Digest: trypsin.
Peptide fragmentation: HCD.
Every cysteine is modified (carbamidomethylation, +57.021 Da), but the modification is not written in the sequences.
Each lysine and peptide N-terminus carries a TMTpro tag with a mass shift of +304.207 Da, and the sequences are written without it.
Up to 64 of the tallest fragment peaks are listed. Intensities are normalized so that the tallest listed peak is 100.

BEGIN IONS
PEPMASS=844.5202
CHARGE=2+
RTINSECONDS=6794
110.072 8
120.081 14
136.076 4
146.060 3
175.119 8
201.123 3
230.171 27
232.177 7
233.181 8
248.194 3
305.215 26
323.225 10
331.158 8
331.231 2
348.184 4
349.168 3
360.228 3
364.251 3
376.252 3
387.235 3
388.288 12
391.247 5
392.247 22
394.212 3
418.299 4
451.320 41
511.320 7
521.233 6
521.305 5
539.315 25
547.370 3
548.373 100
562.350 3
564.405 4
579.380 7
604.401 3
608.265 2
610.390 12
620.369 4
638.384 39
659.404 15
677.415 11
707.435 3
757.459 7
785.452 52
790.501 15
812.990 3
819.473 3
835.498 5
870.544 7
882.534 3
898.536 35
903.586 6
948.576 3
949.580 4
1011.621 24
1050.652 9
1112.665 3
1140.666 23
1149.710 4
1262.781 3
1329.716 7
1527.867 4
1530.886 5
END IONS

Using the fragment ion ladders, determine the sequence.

The 2+ precursor at m/z 844.5202 corresponds to a neutral mass of 1687.026 Da.

y ladder from the C-terminus, baseline water + proton = 19.018:
y1 451.320: +432.302 = K(+304.21)
y2 548.373: +97.053 = P
y3 677.415: +129.042 = E
y4 790.501: +113.086 = L/I
y5 903.586: +113.085 = L/I
y6 1050.652: +147.066 = F
The last y ion falls 637.38 short of MH+, which corresponds to unidentified residues

b-ion series, N-terminus onward, starting at 1.007 (a proton):
b1 392.247: +391.240 = S with the terminal +304.21
b2 539.315: +147.068 = F
b3 638.384: +99.069 = V
b4 785.452: +147.068 = F
b5 898.536: +113.084 = L/I
b6 1011.621: +113.085 = L/I
b7 1140.666: +129.045 = E
From the last b ion to the whole peptide (MH+, less water): 529.36 = a gap that may be K(+304.21) + P (this step gives no order)

The match is SFVFILEPK (calculated mass 1687.021 Da). Telling L from I takes more than these masses.

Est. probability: 99%
Ion assignments:
ion	m/z
Imm-F	120.081
cleaved tag	305.215
internal VFI	360.228
a1	364.251
b1	392.247
internal FVF	394.212
y1	451.320
a2	511.320
b2-18	521.305
b2	539.315
y2	548.373
a3	610.390
b3-18	620.369
b3	638.384
y3-18	659.404
y3	677.415
a4	757.459
b4	785.452
y4	790.501
a5	870.544
b5	898.536
y5	903.586
b6	1011.621
y6	1050.652
a7	1112.665
b7	1140.666